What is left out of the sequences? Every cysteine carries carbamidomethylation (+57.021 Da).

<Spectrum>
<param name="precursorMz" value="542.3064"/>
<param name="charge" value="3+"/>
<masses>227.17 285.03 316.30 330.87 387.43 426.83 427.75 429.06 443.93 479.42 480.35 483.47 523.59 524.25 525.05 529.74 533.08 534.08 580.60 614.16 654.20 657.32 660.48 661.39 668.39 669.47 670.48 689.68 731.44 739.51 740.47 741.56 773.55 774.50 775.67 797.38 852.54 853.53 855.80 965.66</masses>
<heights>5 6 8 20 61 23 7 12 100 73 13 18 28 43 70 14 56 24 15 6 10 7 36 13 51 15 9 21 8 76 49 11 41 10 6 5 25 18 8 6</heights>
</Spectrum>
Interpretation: HPLQAILLADSFATK
Certainty: very strong
Close rivals: none
Modified residues: none
Monoisotopic mass: 1623.8984 Da
Error: -0.7 ppm
Bonds covered: 7 of 14
Order taken from the database: H1-I6, D10-S11, T14-K15
Annotation: 330.87 b6²⁺; 387.43 b7²⁺; 426.83 y8²⁺; 443.93 b8²⁺; 479.42 b9²⁺; 483.47 y9²⁺; 580.60 b11²⁺; 654.20 b12²⁺; 660.48 b6; 661.39 b6 13C; 668.39 y6; 669.47 y6 13C; 689.68 b13²⁺; 739.51 y7; 773.55 b7; 774.50 b7 13C; 852.54 y8; 965.66 y9

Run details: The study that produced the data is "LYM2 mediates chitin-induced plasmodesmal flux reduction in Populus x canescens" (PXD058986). The origin of the sample is Populus tremula x Populus alba. Sample details: strain: INRA 717-1B4; material: leaf; extract: chitin bead affinity pull-down, SDS-PAGE gel slice in-gel tryptic digest. Digestion enzyme: trypsin. The experiment used LTQ Orbitrap Velos as its mass spectrometer. MS2 resolution: low (0.5 m/z tolerance).